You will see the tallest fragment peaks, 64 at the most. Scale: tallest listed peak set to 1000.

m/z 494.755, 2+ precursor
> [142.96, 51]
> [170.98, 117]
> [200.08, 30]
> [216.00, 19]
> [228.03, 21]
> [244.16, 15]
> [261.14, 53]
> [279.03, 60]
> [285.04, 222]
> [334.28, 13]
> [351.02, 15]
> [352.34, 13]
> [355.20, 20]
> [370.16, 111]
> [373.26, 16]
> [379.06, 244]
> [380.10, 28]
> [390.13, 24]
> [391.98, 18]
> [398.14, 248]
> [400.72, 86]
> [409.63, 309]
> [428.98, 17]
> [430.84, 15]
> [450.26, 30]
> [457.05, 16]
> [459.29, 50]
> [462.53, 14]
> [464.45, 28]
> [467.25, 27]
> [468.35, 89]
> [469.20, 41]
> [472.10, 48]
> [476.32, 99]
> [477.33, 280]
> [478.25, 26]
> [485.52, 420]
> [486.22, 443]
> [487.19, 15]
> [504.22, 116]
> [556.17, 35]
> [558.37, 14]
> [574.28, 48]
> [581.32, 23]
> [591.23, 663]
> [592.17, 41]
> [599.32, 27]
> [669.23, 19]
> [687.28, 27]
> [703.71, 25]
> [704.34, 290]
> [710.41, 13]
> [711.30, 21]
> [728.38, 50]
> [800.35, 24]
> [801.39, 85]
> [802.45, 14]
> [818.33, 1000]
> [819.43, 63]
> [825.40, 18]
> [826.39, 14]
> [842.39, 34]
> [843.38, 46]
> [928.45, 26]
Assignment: AVNLSNENK (firm)
Modified residues: none; Matched intensity: 70%; Precursor neutral mass: 987.495 Da; Cleavage: one end was not made by the enzyme; Residues the ladder does not order: none
Interpreted peaks:
261.14,y(2)
390.13,y(3)
504.22,y(4)
591.23,y(5)
704.34,y(6)
818.33,y(7)
409.63,y(7)²⁺
459.29,y(8)²⁺
170.98,b(2)
285.04,b(3)
398.14,b(4)
599.32,b(6)
728.38,b(7)
842.39,b(8)
574.28,y(5)-NH3
687.28,y(6)-NH3
800.35,y(7)-H2O
801.39,y(7)-NH3
400.72,y(7)-H2O²⁺
467.25,b(5)-H2O
468.35,b(5)-NH3
581.32,b(6)-H2O
711.30,b(7)-NH3
370.16,a(4)
485.52,precursor-H2O²⁺
592.17,y(5) M+1
802.45,y(7)-NH3 M+1
819.43,y(7) M+1

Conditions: The sample: organism: Bacillus subtilis; strain: 168 trp+; material: cells; extract: Arg-C digest; method: LTQ Orbitrap Elite, CID. Method used for fragmentation: CID. Fragment tolerance: 0.5 m/z.